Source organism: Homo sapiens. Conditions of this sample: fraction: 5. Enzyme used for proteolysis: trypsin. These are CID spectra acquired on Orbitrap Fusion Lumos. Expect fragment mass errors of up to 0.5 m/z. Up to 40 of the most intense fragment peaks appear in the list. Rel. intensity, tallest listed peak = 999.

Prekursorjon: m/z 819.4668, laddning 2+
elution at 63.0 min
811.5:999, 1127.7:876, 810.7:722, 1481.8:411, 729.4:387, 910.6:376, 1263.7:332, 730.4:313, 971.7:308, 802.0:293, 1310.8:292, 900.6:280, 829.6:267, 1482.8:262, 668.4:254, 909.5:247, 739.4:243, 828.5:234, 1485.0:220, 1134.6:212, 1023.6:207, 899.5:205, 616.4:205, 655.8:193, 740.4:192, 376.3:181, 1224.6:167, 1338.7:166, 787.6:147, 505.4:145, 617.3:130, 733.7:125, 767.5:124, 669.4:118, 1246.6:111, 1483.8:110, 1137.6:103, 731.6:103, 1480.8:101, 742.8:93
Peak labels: 376.3 [y1 +K[TMT6plex]]; 505.4 [y2 +E]; 668.4 [y3 +Y]; 739.4 [y4 +A]; 909.5 [y6 +VA]; 616.4 [b4]; 729.4 [b5 +L]; 828.5 [b6 +V]; 899.5 [b7 +A]; 810.7 [p-H2O 2+]; 669.4 [y3 M+1]
Peptide: [TMT6plex]-ANSNLVAAYEK[TMT6plex]
Certainty: 99%
Modifications: a TMT 6/10/11-plex tag on the N-terminus and a TMT 6/10/11-plex tag on K11; Molecular formula: C67[13C]8H122N16[15N]2O22; Theoretical neutral mass: 1636.9190 Da; Mass error: +0.0 ppm; Matched intensity: 28%; Bond coverage: 7 of 10